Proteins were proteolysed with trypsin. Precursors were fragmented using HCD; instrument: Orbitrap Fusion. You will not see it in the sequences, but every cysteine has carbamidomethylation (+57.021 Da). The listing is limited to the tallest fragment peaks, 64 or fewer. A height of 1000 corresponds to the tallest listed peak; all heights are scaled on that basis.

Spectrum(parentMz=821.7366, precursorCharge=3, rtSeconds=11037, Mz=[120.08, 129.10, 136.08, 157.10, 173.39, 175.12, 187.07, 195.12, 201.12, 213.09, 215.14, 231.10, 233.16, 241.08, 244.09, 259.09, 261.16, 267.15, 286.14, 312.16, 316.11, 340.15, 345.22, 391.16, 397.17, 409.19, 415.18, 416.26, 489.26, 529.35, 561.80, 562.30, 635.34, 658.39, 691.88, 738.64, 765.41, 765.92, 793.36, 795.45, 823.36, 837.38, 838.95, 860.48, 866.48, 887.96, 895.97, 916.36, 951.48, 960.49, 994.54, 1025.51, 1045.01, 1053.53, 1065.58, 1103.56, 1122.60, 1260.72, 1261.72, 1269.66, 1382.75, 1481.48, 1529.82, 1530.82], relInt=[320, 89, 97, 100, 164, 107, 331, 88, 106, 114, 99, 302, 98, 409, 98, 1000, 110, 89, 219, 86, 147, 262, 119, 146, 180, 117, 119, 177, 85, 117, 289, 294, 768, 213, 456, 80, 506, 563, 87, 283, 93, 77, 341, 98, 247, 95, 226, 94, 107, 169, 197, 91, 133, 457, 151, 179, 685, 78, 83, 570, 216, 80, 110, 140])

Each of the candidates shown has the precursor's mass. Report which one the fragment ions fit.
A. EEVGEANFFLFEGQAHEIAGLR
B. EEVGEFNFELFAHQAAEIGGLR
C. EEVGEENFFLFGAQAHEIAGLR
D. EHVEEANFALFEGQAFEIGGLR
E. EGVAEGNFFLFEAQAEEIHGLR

Candidate C. Tally of matched b and y ions: 12 for A, 12 for B, 23 for C, 2 for D and 5 for E.

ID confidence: 0.99
Annotation: {"120.08": "F immonium", "129.10": "internal-VG-CO", "157.10": "internal-VG", "175.12": "y(1)", "187.07": "internal-GE", "231.10": "a(2)", "233.16": "internal-FL-CO", "241.08": "b(2)-H2O", "244.09": "internal-EN", "259.09": "b(2)", "261.16": "internal-FL", "286.14": "internal-EVG", "316.11": "internal-GEE", "340.15": "b(3)-H2O", "345.22": "y(3)", "391.16": "internal-ENF", "397.17": "b(4)-H2O", "409.19": "internal-NFF", "415.18": "b(4)", "416.26": "y(4)", "489.26": "y(9)-NH3 2+", "529.35": "y(5)", "561.80": "y(11) 2+", "562.30": "y(11) 2+ isotope", "635.34": "y(12) 2+", "658.39": "y(6)", "691.88": "y(13) 2+", "765.41": "y(14) 2+", "765.92": "y(14) 2+ isotope", "795.45": "y(7)", "838.95": "y(15) 2+", "866.48": "y(8)", "895.97": "y(16) 2+", "916.36": "b(8)-H2O", "951.48": "y(17)-H2O 2+", "960.49": "y(17) 2+", "994.54": "y(9)", "1045.01": "y(19)-NH3 2+", "1053.53": "y(19) 2+", "1065.58": "y(10)", "1122.60": "y(11)", "1269.66": "y(12)", "1382.75": "y(13)", "1529.82": "y(14)", "1530.82": "y(14) isotope"}